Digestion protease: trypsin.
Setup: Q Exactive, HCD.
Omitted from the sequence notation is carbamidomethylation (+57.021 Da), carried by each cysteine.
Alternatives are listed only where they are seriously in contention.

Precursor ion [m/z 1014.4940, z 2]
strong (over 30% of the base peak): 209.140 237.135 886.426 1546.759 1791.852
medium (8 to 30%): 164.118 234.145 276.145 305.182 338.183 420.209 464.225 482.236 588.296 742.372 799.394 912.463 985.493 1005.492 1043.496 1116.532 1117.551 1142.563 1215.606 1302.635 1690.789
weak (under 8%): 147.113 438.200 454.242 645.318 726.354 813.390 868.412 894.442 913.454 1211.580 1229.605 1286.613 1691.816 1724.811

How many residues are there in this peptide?
Number of residues: 21.

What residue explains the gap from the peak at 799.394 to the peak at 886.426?
Observed difference: 87.032. Matching residue: serine (S). Residue mass: 87.032.

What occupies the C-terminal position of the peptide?
Lysine, symbol K.

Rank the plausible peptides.
1. HVTGSPFSVMVSGPGPADASK (99%)

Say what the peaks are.
147.113 [y1], 209.140 [a2], 234.145 [y2], 237.135 [b2], 305.182 [y3], 338.183 [b3], 420.209 [y4], 438.200 [internal PGPAD], 454.242 [a5], 464.225 [b5-H2O], 482.236 [b5], 588.296 [y6], 645.318 [y7], 726.354 [b7], 742.372 [y8], 799.394 [y9], 813.390 [b8], 868.412 [y10-H2O], 886.426 [y10], 894.442 [b9-H2O], 912.463 [b9], 985.493 [y11], 1005.492 [precursor-H2O^2+], 1043.496 [b10], 1116.532 [y12], 1142.563 [b11], 1211.580 [b12-H2O], 1215.606 [y13], 1229.605 [b12], 1286.613 [b13], 1302.635 [y14], 1546.759 [y16], 1690.789 [y18], 1791.852 [y19]

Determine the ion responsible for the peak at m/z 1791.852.
The signal at m/z 1791.852 is annotated y19: the last 19 residues (TGSPFSVMVSGPGPADASK), charge 1+.

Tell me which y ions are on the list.
y1, y2, y3, y4, y6, y7, y8, y9, y10, y11, y12, y13, y14, y16, y18 and y19.

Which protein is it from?
Calponin-homology (CH) domain-containing protein (NEMVEDRAFT_v1g239614, A7RNL3), residues 2762 to 2782.